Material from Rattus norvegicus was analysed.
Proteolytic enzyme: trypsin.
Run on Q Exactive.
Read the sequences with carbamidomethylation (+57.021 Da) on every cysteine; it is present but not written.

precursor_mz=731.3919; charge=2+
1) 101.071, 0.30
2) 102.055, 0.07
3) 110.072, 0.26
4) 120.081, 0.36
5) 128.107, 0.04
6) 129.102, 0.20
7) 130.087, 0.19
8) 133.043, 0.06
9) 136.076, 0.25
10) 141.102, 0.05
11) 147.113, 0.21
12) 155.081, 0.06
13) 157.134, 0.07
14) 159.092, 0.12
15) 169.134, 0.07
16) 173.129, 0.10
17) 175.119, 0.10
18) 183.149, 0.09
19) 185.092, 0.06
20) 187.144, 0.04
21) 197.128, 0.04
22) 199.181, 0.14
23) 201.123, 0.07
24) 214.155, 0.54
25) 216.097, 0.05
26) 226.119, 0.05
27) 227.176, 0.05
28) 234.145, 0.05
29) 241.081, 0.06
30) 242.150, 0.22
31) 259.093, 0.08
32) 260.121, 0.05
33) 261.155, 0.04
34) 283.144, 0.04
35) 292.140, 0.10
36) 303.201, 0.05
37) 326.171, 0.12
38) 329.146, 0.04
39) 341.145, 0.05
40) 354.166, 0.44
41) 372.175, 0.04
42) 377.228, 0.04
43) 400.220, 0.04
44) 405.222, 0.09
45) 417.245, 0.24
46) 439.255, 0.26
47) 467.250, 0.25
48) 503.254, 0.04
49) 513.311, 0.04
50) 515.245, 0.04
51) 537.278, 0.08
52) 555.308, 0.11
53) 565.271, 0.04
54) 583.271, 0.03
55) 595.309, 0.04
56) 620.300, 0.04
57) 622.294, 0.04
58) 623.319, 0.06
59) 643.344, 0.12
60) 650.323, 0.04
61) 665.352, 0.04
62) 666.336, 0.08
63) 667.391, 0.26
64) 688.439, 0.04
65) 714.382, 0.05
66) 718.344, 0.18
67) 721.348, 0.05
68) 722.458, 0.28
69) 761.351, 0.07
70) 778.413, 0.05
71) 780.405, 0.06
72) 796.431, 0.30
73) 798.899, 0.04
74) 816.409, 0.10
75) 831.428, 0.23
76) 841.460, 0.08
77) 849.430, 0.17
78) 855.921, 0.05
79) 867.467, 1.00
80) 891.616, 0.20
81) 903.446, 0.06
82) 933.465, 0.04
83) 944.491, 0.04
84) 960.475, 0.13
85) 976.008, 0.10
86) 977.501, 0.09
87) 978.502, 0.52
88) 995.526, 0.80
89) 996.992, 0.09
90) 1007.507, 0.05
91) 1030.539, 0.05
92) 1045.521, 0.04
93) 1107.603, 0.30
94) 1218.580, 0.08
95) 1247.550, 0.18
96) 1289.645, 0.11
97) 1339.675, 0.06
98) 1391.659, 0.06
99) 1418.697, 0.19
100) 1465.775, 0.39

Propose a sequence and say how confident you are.
* (pyro)-QELIQAEIHNGVK: near certain

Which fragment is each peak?
867.467 [y8]; 995.526 [y9]; 978.502 [y9-NH3]; 354.166 [b3]; 101.071 [Imm-Q]; 796.431 [y7]; 110.072 [Imm-H]; 667.391 [y6]; 439.255 [a4]; 467.250 [b4]; 417.245 [y4]; 147.113 [y1]; 129.102 [y1-H2O]; 130.087 [y1-NH3]; 326.171 [a3]; 537.278 [y5-NH3]; 102.055 [Imm-E]; 241.081 [b2]; 778.413 [y7-H2O]; 303.201 [y3]; 329.146 [QAE internal]; 595.309 [b5]; 400.220 [y4-NH3]; 1045.521 [b9]

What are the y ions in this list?
y1, y3, y4, y6, y7, y8 and y9.

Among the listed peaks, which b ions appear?
b2, b3, b4, b5 and b9.

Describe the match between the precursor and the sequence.
The mass error is +4.7 ppm, as the calculated m/z is 731.3884.

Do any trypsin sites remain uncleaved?
Count: 0.